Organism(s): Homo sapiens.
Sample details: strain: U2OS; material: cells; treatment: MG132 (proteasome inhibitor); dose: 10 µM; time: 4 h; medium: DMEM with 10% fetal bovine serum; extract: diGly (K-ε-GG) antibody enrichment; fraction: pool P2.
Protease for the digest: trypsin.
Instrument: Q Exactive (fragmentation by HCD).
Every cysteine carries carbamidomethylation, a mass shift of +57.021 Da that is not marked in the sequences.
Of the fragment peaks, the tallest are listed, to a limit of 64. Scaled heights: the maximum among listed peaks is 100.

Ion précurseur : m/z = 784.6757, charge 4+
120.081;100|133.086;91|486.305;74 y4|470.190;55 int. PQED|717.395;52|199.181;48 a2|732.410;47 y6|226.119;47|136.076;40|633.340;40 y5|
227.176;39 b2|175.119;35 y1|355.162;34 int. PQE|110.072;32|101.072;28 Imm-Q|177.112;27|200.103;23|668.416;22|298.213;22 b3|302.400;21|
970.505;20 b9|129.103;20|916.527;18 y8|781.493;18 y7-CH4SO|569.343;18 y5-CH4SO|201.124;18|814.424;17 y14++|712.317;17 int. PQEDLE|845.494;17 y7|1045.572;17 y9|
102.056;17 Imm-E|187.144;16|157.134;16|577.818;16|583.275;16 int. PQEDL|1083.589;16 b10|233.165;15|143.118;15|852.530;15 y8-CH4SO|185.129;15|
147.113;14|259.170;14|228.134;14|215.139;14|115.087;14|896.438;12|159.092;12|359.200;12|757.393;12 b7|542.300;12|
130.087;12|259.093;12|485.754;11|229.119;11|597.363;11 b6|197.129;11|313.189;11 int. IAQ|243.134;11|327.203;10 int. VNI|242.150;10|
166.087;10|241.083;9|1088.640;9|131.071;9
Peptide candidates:
#1 LLAVEACVNIAQLLPQEDLEALVM[+15.9949]PTLR (confidence 99%)
Modifications: oxidation on M24
Chemical formula: C138H235N35O43S2
Error: +0.6 ppm
Explained intensity: 45%
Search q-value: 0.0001
Organism: Homo sapiens
Stretches of unproven order: V4-A6, V8-N9, A11-L14, P15-L19, P25-L27